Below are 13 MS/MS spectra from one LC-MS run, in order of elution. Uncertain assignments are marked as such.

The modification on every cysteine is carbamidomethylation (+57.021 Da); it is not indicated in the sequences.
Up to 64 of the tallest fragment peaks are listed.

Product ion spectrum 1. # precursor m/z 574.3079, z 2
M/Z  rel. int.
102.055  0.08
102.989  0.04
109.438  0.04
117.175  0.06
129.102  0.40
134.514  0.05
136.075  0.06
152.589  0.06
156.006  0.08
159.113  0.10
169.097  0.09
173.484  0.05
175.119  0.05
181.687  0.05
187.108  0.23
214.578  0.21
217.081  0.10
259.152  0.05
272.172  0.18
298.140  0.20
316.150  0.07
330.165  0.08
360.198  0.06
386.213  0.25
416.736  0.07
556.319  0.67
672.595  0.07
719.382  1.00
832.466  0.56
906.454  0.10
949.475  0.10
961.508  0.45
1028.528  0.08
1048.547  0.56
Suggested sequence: VSELYK(+42.01)NPR
Reliability: confident, 99%
Precursor error: -1.8 ppm
Annotated peaks: 175.119 = y1 | 272.172 = y2 | 386.213 = y3 | 556.319 = y4 | 719.382 = y5 | 360.198 = y5++ | 832.466 = y6 | 416.736 = y6++ | 961.508 = y7 | 1048.547 = y8 | 187.108 = b2 | 316.150 = b3 | 169.097 = b2-H2O | 298.140 = b3-H2O | 159.113 = a2 | 217.081 = internal SE | 330.165 = internal SEL | 102.055 = imm(E) | 136.075 = imm(Y)

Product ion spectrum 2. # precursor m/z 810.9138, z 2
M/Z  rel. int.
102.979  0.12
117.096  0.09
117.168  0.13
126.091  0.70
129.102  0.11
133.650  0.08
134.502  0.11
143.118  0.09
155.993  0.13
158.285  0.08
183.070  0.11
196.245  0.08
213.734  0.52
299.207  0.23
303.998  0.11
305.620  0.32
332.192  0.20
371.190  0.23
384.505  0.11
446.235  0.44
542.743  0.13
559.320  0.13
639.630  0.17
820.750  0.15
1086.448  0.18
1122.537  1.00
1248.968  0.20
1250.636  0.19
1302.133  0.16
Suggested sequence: AEK(+42.01)KGDEYVINGQK
Reliability: probable, 90%
Precursor error: -1.5 ppm
Annotated peaks: 332.192 = y3 | 446.235 = y4 | 559.320 = y5 | 1122.537 = y10 | 1250.636 = y11 | 371.190 = b3 | 129.102 = y1-H2O | 126.091 = imm(K(ac)-NH3) | 143.118 = imm(K(ac))

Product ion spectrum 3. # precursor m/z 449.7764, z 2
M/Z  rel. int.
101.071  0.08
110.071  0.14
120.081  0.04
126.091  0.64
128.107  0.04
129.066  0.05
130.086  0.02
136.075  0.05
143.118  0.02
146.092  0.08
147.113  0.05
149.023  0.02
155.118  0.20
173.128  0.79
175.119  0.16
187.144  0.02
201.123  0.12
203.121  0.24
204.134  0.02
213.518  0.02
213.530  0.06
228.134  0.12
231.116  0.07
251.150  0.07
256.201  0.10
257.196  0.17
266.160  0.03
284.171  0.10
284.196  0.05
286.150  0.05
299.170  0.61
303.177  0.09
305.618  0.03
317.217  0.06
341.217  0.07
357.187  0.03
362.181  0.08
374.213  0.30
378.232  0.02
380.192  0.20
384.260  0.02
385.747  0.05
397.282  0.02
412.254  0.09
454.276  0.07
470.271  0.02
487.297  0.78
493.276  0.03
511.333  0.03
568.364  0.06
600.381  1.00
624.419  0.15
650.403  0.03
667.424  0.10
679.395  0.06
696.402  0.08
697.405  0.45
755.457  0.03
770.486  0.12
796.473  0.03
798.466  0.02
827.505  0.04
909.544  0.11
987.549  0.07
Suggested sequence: AGK(+42.01)LLAQR
Reliability: confident, 99%
Precursor error: -1.5 ppm
Annotated peaks: 175.119 = y1 | 303.177 = y2 | 374.213 = y3 | 487.297 = y4 | 600.381 = y5 | 770.486 = y6 | 385.747 = y6++ | 827.505 = y7 | 129.066 = b2 | 299.170 = b3 | 412.254 = b4 | 286.150 = y2-NH3 | 357.187 = y3-NH3 | 470.271 = y4-NH3 | 101.071 = a2 | 384.260 = a4 | 228.134 = internal GK(+42.01) | 256.201 = internal K(+42.01)L-CO | 284.196 = internal K(+42.01)L | 341.217 = internal GK(+42.01)L | 397.282 = internal K(+42.01)LL | 126.091 = imm(K(ac)-NH3) | 143.118 = imm(K(ac))

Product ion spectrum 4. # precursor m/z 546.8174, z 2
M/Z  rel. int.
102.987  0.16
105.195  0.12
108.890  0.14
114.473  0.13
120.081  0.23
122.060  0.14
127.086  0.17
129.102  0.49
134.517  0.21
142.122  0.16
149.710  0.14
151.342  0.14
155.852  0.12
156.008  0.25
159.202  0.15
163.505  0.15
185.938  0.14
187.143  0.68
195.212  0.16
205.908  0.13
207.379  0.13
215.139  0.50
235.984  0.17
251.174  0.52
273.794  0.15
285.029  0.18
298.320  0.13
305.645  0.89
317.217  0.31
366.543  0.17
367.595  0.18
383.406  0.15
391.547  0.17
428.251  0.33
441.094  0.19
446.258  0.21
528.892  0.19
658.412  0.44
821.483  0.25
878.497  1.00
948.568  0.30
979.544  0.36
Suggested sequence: ITGYIVEK(+42.01)K
Reliability: probable, 90%
Alternative assignments: ITGYIVEKK(+42.01) (unlikely, 10%)
These differ only in where the modification sits.
Precursor error: -2.2 ppm
Annotated peaks (best match): 317.217 = y2 | 446.258 = y3 | 658.412 = y5 | 821.483 = y6 | 878.497 = y7 | 979.544 = y8 | 215.139 = b2 | 129.102 = y1-H2O | 428.251 = y3-H2O | 187.143 = a2

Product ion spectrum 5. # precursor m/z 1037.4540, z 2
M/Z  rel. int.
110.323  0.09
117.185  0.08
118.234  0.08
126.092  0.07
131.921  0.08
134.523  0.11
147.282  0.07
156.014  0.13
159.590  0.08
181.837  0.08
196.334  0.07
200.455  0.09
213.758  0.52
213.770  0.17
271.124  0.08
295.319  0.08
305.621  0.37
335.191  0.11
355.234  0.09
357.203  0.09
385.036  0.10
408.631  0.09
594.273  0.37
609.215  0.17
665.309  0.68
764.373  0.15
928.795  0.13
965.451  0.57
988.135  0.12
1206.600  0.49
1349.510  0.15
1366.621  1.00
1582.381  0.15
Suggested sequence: ADSGDYVCK(+42.01)ASNVAGSDTSK
Reliability: probable, 90%
Precursor error: -1.1 ppm
Annotated peaks: 335.191 = y3 | 594.273 = y6 | 665.309 = y7 | 764.373 = y8 | 965.451 = y10 | 1206.600 = y12 | 1366.621 = y13 | 609.215 = b6 | 126.092 = imm(K(ac)-NH3)

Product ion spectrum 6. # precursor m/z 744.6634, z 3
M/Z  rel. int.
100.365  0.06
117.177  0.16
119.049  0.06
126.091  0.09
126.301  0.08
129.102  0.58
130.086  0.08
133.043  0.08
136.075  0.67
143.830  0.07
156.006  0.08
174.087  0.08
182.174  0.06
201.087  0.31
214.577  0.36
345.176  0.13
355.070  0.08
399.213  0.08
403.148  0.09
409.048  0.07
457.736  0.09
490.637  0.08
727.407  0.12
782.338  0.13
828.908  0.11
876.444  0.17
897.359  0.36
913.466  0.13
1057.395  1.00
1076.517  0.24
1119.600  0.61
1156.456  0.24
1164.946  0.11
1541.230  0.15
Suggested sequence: AELKDK(+42.01)GEYVCDCGTDTTK
Reliability: likely, 80%
Alternative assignments: AELK(+42.01)DKGEYVCDCGTDTTK (unlikely, 10%)
These differ only in where the modification sits.
Annotated peaks (best match): 782.338 = y7 | 897.359 = y8 | 1057.395 = y9 | 1156.456 = y10 | 201.087 = b2 | 727.407 = b6 | 913.466 = b8 | 1076.517 = b9 | 129.102 = y1-H2O | 130.086 = y1-NH3 | 126.091 = imm(K(ac)-NH3) | 133.043 = imm(C(cam)) | 136.075 = imm(Y)

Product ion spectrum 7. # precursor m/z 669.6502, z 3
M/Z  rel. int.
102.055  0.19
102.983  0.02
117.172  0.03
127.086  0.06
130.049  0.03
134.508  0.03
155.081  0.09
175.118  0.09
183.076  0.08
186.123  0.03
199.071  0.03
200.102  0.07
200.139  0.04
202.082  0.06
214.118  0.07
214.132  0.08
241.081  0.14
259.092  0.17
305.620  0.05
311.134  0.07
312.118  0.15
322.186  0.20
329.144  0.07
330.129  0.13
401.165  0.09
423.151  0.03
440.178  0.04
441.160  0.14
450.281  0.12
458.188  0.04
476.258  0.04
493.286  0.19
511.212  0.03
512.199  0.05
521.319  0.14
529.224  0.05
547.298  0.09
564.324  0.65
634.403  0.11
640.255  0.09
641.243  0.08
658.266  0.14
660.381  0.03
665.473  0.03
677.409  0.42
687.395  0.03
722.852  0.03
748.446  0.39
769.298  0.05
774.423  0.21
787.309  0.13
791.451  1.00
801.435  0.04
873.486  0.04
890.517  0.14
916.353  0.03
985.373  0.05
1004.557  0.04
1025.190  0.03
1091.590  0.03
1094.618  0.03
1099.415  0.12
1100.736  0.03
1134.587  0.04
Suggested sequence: QAEEAEEQANTNLSK(+42.01)FR
Reliability: confident, 99%
Precursor error: -2.7 ppm
Annotated peaks: 175.118 = y1 | 322.186 = y2 | 200.102 = b2 | 329.144 = b3 | 458.188 = b4 | 529.224 = b5 | 658.266 = b6 | 787.309 = b7 | 183.076 = b2-NH3 | 311.134 = b3-H2O | 312.118 = b3-NH3 | 440.178 = b4-H2O | 441.160 = b4-NH3 | 511.212 = b5-H2O | 512.199 = b5-NH3 | 640.255 = b6-H2O | 641.243 = b6-NH3 | 769.298 = b7-H2O | 330.129 = internal AEE | 401.165 = internal AEEA | 102.055 = imm(E)

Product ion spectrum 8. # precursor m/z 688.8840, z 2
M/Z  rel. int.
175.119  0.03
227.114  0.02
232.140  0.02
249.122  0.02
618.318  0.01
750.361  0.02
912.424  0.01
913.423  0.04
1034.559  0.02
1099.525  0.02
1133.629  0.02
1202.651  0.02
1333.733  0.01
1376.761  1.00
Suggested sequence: SRVTFQLK(+42.01)AER
Reliability: probable, 90%
Precursor error: -2.7 ppm
Annotated peaks: 175.119 = y1 | 1034.559 = y8 | 1133.629 = y9 | 1202.651 = b10 | 227.114 = b2-NH3 | 1376.761 = precursor

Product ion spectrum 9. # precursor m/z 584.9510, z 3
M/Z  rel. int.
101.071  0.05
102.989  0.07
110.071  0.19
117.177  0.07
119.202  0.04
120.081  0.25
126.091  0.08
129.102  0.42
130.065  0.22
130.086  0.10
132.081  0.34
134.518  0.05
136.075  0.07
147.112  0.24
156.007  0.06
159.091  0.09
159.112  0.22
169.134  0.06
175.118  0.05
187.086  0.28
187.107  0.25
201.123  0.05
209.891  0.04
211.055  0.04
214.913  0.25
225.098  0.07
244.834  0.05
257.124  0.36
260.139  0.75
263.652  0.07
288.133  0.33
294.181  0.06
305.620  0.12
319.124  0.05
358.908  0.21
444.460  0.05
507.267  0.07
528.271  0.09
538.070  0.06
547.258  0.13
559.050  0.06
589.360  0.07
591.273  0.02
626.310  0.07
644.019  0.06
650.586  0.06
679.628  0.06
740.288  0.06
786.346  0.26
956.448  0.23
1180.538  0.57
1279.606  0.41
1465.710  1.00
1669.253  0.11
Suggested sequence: TWSVVSHK(+42.01)CSGTSFK
Reliability: confident, 99%
Precursor error: +0.6 ppm
Annotated peaks: 147.112 = y1 | 294.181 = y2 | 626.310 = y6 | 786.346 = y7 | 956.448 = y8 | 547.258 = y9++ | 1180.538 = y10 | 1279.606 = y11 | 1465.710 = y13 | 288.133 = b2 | 129.102 = y1-H2O | 130.086 = y1-NH3 | 260.139 = a2 | 159.112 = internal SV-CO | 187.107 = internal SV | 225.098 = internal SH | 110.071 = imm(H) | 120.081 = imm(F) | 126.091 = imm(K(ac)-NH3) | 159.091 = imm(W)

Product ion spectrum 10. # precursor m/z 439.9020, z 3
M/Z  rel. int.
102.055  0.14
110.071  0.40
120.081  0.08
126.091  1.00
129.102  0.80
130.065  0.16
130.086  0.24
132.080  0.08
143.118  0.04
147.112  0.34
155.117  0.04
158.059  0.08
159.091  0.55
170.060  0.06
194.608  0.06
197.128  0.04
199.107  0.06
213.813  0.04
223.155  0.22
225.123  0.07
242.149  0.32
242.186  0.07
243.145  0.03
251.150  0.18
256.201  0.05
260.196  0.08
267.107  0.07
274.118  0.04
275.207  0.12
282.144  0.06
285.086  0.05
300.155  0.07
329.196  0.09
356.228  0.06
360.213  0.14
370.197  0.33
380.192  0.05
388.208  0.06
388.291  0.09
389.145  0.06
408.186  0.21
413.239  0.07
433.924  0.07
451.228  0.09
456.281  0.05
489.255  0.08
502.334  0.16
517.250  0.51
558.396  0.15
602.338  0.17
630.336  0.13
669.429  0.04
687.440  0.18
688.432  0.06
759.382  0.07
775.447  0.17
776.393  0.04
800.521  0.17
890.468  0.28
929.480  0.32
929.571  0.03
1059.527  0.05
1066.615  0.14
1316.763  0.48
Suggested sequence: AK(+42.01)WDSWNKLK
Reliability: confident, 98%
Precursor error: -2.7 ppm
Annotated peaks: 147.112 = y1 | 260.196 = y2 | 388.291 = y3 | 502.334 = y4 | 775.447 = y6 | 890.468 = y7 | 242.149 = b2 | 129.102 = y1-H2O | 130.086 = y1-NH3 | 242.186 = y2-H2O | 1059.527 = y8-NH3 | 225.123 = b2-NH3 | 356.228 = internal NKL | 389.145 = internal WDS | 126.091 = imm(K(ac)-NH3) | 143.118 = imm(K(ac)) | 159.091 = imm(W)

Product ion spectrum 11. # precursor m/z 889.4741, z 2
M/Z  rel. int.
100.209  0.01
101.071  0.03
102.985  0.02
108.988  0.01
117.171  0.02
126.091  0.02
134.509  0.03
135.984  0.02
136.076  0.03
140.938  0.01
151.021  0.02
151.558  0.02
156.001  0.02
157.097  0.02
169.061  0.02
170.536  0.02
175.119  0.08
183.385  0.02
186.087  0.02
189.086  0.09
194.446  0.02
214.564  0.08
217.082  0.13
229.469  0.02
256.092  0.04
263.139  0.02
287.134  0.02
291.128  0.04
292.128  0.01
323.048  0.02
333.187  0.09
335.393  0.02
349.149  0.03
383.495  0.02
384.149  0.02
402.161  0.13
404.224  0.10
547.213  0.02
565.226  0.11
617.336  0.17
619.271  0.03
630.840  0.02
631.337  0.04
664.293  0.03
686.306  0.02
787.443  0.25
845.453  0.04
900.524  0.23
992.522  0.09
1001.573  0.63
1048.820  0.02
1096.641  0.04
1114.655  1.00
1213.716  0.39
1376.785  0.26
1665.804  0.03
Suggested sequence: DTGQYVLTLK(+42.01)NVAGTR
Reliability: confident, 99%
Precursor error: -1.9 ppm
Annotated peaks: 175.119 = y1 | 333.187 = y3 | 404.224 = y4 | 617.336 = y6 | 787.443 = y7 | 900.524 = y8 | 1001.573 = y9 | 1114.655 = y10 | 1213.716 = y11 | 1376.785 = y12 | 217.082 = b2 | 402.161 = b4 | 565.226 = b5 | 664.293 = b6 | 1096.641 = y10-H2O | 256.092 = b3-H2O | 384.149 = b4-H2O | 547.213 = b5-H2O | 189.086 = a2 | 186.087 = internal GQ | 263.139 = internal YV | 287.134 = internal TGQ | 292.128 = internal QY | 349.149 = internal GQY | 101.071 = imm(Q) | 126.091 = imm(K(ac)-NH3) | 136.076 = imm(Y)

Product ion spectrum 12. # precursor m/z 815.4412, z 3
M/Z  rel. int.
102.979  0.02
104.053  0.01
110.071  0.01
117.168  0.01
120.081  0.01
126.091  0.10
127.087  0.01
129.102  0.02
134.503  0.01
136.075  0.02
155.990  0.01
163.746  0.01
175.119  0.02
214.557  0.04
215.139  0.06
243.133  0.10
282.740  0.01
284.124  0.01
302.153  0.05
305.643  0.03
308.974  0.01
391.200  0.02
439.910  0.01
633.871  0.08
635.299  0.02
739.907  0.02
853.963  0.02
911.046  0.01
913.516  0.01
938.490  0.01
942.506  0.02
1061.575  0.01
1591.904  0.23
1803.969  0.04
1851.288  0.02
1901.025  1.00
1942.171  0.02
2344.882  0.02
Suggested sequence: LEMK(+42.01)PPDIPDSRVPIPTMPIR
Reliability: probable, 90%
Precursor error: +2.1 ppm
Annotated peaks: 175.119 = y1 | 633.871 = y11++ | 739.907 = y13++ | 1591.904 = y14 | 853.963 = y15++ | 1803.969 = y16 | 1901.025 = y17 | 243.133 = b2 | 942.506 = y17-NH3++ | 215.139 = a2 | 302.153 = internal MK(+42.01) | 635.299 = internal PPDIPD | 104.053 = imm(M) | 126.091 = imm(K(ac)-NH3)

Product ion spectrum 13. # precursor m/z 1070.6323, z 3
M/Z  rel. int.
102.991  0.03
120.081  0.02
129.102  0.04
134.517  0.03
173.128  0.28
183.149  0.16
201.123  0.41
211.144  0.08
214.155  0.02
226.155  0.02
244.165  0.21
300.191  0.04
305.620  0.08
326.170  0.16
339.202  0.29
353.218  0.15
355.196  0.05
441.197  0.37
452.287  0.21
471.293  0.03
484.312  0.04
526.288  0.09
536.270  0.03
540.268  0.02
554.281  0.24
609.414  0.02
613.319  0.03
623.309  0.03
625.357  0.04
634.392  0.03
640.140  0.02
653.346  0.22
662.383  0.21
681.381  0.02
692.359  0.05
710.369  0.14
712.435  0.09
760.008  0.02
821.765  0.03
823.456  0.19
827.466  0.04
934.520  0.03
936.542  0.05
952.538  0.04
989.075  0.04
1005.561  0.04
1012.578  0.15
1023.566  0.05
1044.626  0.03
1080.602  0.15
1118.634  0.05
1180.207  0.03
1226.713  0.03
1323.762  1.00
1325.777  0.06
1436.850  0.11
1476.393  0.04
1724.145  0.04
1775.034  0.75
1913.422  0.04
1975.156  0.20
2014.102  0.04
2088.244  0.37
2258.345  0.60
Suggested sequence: SLVPLDDLVGIISLPLQIPTLGKDGALVQPK
Reliability: confident, 99%
Precursor error: +2.0 ppm
Annotated peaks: 244.165 = y2 | 471.293 = y4 | 712.435 = y7 | 827.466 = y8 | 1012.578 = y10 | 1226.713 = y12 | 1323.762 = y13 | 662.383 = y13++ | 1436.850 = y14 | 1775.034 = y17 | 1975.156 = y19 | 2088.244 = y20 | 1044.626 = y20++ | 2258.345 = y22 | 201.123 = b2 | 300.191 = b3 | 625.357 = b6 | 952.538 = b9 | 129.102 = y1-H2O | 226.155 = y2-H2O | 355.196 = y3-NH3 | 934.520 = b9-H2O | 173.128 = a2 | 183.149 = internal PL-CO | 211.144 = internal PL | 326.170 = internal PLD | 339.202 = internal PLQ | 441.197 = internal PLDD | 452.287 = internal LPLQ | 554.281 = internal PLDDL | 653.346 = internal PLDDLV

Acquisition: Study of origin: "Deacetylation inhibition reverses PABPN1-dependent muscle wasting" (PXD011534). The sample analysed here came from Mus musculus. Sample details: genotype: PABPN1 knockdown (shRNA); extract: acetyl-lysine peptide enrichment. The proteins were cleaved with trypsin. Measured on Q Exactive.